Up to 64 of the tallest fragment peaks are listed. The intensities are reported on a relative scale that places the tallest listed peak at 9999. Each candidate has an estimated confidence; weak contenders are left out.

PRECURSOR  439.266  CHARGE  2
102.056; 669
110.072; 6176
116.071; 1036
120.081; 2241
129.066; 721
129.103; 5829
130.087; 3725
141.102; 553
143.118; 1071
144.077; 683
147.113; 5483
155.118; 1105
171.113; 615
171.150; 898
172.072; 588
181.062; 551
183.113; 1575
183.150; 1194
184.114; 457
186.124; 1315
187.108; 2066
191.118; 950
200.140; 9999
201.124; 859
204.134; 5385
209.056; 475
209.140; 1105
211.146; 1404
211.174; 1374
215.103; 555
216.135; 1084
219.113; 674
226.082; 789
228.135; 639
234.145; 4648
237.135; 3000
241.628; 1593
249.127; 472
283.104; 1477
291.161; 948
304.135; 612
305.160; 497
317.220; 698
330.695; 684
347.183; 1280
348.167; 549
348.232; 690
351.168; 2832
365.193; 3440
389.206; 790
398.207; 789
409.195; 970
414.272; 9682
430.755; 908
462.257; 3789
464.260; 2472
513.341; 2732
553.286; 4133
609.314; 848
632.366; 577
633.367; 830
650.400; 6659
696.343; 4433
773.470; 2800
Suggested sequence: NIHVPIGK
P(correct): 0.99
Calculated monoisotopic mass: 876.5181 Da
Share of listed intensity explained: 60%
Backbone bonds with an ion: 6 of 7
From protein: Large ribosomal subunit protein uL1 (rplA, Q06797)
Protein positions: 170-177
Taxon: Bacillus subtilis
Precursor neutral mass: 876.517 Da
Specificity: one end was not made by the enzyme
Order not fixed by the main ion series: N1-I2
Marked peaks: 147.113 = y1, 204.134 = y2, 317.220 = y3, 414.272 = y4, 513.341 = y5, 650.400 = y6, 228.135 = b2, 365.193 = b3, 464.260 = b4, 129.103 = y1-H2O, 130.087 = y1-NH3, 186.124 = y2-H2O, 187.108 = y2-NH3, 633.367 = y6-NH3, 347.183 = b3-H2O, 348.167 = b3-NH3, 200.140 = a2, 430.755 = prec-NH3²⁺, 143.118 = internal-IG-CO, 171.113 = internal-IG, 183.150 = internal-PI-CO, 209.140 = internal-HV-CO, 211.146 = internal-PI, 237.135 = internal-HV, 110.072 = Imm-H

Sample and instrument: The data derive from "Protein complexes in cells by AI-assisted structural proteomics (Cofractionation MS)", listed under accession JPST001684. The material is from Bacillus subtilis subsp. subtilis str. 168. Sample details: strain: 168. Protease: trypsin. Spectra from Q Exactive.